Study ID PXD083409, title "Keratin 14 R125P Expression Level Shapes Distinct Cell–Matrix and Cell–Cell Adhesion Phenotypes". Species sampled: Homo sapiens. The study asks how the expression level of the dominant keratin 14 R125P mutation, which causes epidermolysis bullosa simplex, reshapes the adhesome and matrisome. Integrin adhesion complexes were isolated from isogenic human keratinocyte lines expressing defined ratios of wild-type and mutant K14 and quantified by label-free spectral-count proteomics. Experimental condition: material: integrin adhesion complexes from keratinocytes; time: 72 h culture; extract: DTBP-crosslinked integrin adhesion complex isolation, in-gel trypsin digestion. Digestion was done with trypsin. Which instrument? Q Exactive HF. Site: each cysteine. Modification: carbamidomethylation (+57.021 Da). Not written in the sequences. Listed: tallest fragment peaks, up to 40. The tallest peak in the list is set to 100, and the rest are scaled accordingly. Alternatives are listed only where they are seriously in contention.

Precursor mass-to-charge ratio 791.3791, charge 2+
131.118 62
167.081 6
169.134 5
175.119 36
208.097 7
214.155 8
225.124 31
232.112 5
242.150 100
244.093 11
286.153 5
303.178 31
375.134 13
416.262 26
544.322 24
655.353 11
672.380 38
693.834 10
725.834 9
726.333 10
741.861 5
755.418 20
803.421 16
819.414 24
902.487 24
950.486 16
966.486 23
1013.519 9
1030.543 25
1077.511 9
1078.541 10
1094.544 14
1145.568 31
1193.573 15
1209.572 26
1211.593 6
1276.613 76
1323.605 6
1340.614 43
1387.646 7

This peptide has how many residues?
Residues: 12.

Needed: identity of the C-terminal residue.
That is arginine (R).

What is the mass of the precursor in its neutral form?
1580.744 Da, obtained as 2 × (m/z − 1.00728).

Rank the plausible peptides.
IQMDQFM(+15.99)QQLQR 98%

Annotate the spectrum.
| m/z | ion |
|---|---|
| 175.12 | y1 +R |
| 303.18 | y2 +Q |
| 416.26 | y3 +L |
| 544.32 | y4 +Q |
| 672.38 | y5 +Q |
| 819.41 | y6 +M(+15.99) |
| 966.49 | y7 +F |
| 1094.54 | y8 +Q |
| 1209.57 | y9 +D |
| 1340.61 | y10 +M |
| 242.15 | b2 +IQ |
| 286.15 | y2-NH3 |
| 655.35 | y5-NH3 |
| 755.42 | y6-CH4SO |
| 902.49 | y7-CH4SO |
| 1030.54 | y8-CH4SO |
| 1077.51 | y8-NH3 |
| 1145.57 | y9-CH4SO |
| 1276.61 | y10-CH4SO |
| 725.83 | y11-H2O++ |
| 225.12 | b2-NH3 |
| 214.16 | a2 |
| 244.09 | DQ internal |
| 375.13 | QMD internal |
| 726.33 | y11-H2O++ isotope |

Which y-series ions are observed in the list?
y1, y2, y3, y4, y5, y6, y7, y8, y9 and y10.

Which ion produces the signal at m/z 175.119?
m/z 175.119 is assigned as y1, that is, the last residue (R), charge 1+.

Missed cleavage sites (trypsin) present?
No missed sites.

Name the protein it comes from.
Laminin subunit gamma-2 (LAMC2, Q13753), residues 618 to 629.